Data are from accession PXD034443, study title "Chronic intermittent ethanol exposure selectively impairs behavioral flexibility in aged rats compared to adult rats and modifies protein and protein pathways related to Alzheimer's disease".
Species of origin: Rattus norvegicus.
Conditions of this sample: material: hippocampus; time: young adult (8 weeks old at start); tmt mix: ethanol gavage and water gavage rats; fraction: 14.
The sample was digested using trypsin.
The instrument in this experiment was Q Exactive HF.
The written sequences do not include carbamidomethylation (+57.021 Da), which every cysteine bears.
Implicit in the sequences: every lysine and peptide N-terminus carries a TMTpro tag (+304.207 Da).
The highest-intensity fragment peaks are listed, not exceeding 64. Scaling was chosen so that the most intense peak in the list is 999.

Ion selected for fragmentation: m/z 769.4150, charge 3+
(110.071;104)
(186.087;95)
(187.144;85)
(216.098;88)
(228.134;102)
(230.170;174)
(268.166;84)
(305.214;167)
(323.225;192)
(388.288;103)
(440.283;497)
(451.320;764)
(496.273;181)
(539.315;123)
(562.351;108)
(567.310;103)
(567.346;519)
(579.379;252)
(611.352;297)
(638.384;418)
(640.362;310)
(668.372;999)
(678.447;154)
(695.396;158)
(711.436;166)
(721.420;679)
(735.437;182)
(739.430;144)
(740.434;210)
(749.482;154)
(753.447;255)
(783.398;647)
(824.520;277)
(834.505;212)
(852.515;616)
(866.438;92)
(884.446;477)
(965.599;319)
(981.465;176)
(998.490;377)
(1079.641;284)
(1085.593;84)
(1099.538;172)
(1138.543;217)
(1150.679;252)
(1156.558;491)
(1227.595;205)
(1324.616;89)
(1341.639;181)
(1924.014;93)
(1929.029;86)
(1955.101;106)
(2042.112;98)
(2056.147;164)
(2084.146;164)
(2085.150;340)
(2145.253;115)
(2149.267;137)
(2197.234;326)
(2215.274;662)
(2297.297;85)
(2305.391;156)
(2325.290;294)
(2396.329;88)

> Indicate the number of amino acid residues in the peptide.
Its length is 16 residues.

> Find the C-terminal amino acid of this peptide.
Lysine, i.e. K.

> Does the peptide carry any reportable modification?
None.

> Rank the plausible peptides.
VYATILNAGTNTDGCK, 99%

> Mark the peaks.
ion	m/z
y1+ +K	451.320
y2+ +C	611.352
y3+ +G	668.372
y4+ +D	783.398
y5+ +T	884.446
y6+ +N	998.490
y7+ +T	1099.538
y8+ +G	1156.558
y9+ +A	1227.595
y10+ +N	1341.639
b2+ +VY	567.346
b3+ +A	638.384
b4+ +T	739.430
b5+ +I	852.515
b6+ +L	965.599
b7+ +N	1079.641
b8+ +A	1150.679
y5-H2O+	866.438
y6-NH3+	981.465
y8-H2O+	1138.543
y10-NH3+	1324.616
b4-H2O+	721.420
b5-H2O+	834.505
a4+	711.436
a5+	824.520
internal-NA	186.087
internal-TN	216.098
internal-LN	228.134
cleaved tag	305.214

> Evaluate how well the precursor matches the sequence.
We calculate m/z 769.4151, so the error is -0.1 ppm.

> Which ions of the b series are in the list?
b2, b3, b4, b5, b6, b7 and b8.

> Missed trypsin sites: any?
Missed sites: 0.

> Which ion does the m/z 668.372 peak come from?
For m/z 668.372, the assignment is y3+: the last 3 residues (GCK), charge 1+.